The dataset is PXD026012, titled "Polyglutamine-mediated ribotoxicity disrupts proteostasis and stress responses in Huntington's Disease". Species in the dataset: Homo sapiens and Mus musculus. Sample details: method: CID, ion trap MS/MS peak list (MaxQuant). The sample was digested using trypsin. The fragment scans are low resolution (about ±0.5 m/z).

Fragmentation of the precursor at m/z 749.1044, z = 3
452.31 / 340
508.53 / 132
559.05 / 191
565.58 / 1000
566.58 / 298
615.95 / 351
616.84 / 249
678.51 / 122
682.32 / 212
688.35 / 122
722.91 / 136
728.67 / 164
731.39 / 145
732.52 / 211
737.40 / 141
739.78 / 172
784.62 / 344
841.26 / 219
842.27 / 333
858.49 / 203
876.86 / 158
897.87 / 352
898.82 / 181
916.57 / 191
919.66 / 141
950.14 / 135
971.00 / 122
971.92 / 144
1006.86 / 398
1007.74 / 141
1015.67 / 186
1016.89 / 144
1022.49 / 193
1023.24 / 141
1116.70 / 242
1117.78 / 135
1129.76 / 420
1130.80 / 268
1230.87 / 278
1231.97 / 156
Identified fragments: 452.31 = y4, 508.53 = b10++, 559.05 = b11++, 565.58 = y10++, 615.95 = y11++, 678.51 = y6, 784.62 = b15++, 841.26 = b16++, 897.87 = b17++, 916.57 = b9, 919.66 = y8, 971.00 = b18++, 1006.86 = b19++, 1015.67 = b10, 1116.70 = b11, 1117.78 = b11 isotope, 1129.76 = y10, 1130.80 = y10 isotope, 1230.87 = y11, 1231.97 = y11 isotope
Interpretation: AISAK[+43.0058]GMTLVTPLQLLLFASK
Conf.: very low, 20%
Also possible: [+43.0058]-AISAKGMTLVTPLQLLLFASK [very low, 15%]; other [medium, 65%]
Neutral mass: 2244.291 Da